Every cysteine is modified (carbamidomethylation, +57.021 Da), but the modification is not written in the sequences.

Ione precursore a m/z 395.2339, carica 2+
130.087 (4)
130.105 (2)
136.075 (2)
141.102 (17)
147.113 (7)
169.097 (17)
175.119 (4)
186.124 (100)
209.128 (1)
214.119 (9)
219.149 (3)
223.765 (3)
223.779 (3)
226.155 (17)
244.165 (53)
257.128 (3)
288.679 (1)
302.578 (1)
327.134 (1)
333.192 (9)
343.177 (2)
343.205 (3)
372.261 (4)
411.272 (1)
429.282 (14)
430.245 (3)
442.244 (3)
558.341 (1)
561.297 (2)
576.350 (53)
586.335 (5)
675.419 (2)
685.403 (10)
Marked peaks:
147.113  y1
244.165  y2
372.261  y3
429.282  y4
576.350  y5
288.679  y5++
675.419  y6
214.119  b2
130.087  y1-NH3
226.155  y2-H2O
411.272  y4-H2O
343.177  b3-H2O
186.124  a2
333.192  a3
430.245  int. FGKP
Best candidate: NVFGKPK, probability 0.99
PTMs: none; Share of listed intensity explained: 77%; Bond coverage: 6 of 6; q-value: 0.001; Peptide ends: one end was not made by the enzyme; Residues whose order the peaks leave open: none

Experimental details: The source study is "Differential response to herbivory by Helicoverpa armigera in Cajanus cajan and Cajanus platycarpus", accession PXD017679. Sample species: Cajanus cajan. Recorded for this sample: material: leaf. The digest was prepared with trypsin. Tandem mass spectra were obtained on Q Exactive HF.